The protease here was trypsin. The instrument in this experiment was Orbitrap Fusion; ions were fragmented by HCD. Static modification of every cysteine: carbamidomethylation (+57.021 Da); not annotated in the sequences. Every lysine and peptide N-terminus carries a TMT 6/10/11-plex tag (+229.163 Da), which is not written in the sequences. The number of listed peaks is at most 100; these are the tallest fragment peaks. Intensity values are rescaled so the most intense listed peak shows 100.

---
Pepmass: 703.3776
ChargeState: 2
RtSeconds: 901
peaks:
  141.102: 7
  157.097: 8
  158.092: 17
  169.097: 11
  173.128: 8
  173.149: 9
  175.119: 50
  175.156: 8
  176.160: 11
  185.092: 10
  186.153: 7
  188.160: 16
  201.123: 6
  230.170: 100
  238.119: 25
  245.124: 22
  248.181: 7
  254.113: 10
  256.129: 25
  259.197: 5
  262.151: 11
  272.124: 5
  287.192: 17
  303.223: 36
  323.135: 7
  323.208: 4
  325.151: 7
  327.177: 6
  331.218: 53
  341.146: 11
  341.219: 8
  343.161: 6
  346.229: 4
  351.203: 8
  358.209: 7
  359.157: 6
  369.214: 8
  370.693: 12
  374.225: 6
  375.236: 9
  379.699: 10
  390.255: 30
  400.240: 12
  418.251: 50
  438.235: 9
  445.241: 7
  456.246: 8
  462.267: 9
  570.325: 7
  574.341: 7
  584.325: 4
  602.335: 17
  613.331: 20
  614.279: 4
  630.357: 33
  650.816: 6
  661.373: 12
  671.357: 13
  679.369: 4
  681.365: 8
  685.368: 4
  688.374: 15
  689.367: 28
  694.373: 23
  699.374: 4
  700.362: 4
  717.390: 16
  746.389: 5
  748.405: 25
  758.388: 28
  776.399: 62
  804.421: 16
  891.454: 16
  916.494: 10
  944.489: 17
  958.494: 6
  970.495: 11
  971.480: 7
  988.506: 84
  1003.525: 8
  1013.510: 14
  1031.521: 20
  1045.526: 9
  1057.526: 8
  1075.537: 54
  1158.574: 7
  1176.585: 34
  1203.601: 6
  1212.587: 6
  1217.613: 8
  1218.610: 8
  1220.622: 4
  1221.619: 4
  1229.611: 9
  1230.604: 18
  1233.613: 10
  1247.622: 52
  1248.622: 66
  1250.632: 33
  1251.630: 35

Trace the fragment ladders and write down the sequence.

Precursor m/z = 703.3776, charge = 2+, neutral mass = 1404.741 Da.

y ladder (C-terminus first), start = water + proton (19.018):
y1 175.119: +156.101 = R
y2 262.151: +87.032 = S
y3 375.236: +113.085 = L/I
y4 462.267: +87.031 = S
y6 630.357: +168.090 = a gap that could be A + P
y7 717.390: +87.033 = S
y8 804.421: +87.031 = S
y9 891.454: +87.033 = S
y10 988.506: +97.052 = P
y11 1075.537: +87.031 = S
MH+ - last y ion: 330.21 = T with the terminal +229.16

b series, read from the N-terminus, starting from a proton (1.007):
b1 331.218: +330.211 = T with the terminal +229.16
b2 418.251: +87.033 = S
b4 602.335: +184.084 = a gap that could be P + S
b5 689.367: +87.032 = S
b6 776.399: +87.032 = S
b8 944.489: +168.090 = a gap that could be A + P
b9 1031.521: +87.032 = S
Last b ion to whole peptide (MH+, less water): 356.22 = an unassigned stretch

These steps get as far as TSPSSS[168.090]SLSR, leaving the gaps open. L stands for leucine or isoleucine, which have the same mass.

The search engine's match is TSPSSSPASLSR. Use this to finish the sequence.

PA accounts for the 168.090 gap (calc. 168.090).
The peptide's calculated mass is 1404.741 Da.

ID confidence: 99%
Assigned peaks: 141.102 -> int PA-CO, 157.097 -> int SP-CO, 158.092 -> y1-NH3, 169.097 -> int PA, 173.128 -> int SL-CO, 175.119 -> y1, 185.092 -> int SP, 201.123 -> int SL, 230.170 -> cleaved tag, 238.119 -> int SPA-H2O, 245.124 -> y2-NH3, 254.113 -> int SPS-H2O, 256.129 -> int SPA, 262.151 -> y2, 272.124 -> int SPS, 303.223 -> a1, 331.218 -> b1, 343.161 -> int SSPA, 358.209 -> y3-NH3, 359.157 -> int SPSS, 369.214 -> int PASL, 375.236 -> y3, 390.255 -> a2, 400.240 -> b2-H2O, 418.251 -> b2, 445.241 -> y4-NH3, 456.246 -> int PASLS, 462.267 -> y4, 574.341 -> a4, 584.325 -> b4-H2O, 602.335 -> b4, 613.331 -> y6-NH3, 630.357 -> y6, 661.373 -> a5, 671.357 -> b5-H2O, 689.367 -> b5, 694.373 -> precursor-H2O++, 699.374 -> y7-H2O, 700.362 -> y7-NH3, 717.390 -> y7, 748.405 -> a6, 758.388 -> b6-H2O, 776.399 -> b6, 804.421 -> y8, 891.454 -> y9, 916.494 -> a8, 944.489 -> b8, 970.495 -> y10-H2O, 971.480 -> y10-NH3, 988.506 -> y10, 1003.525 -> a9, 1013.510 -> b9-H2O, 1031.521 -> b9, 1057.526 -> y11-H2O, 1075.537 -> y11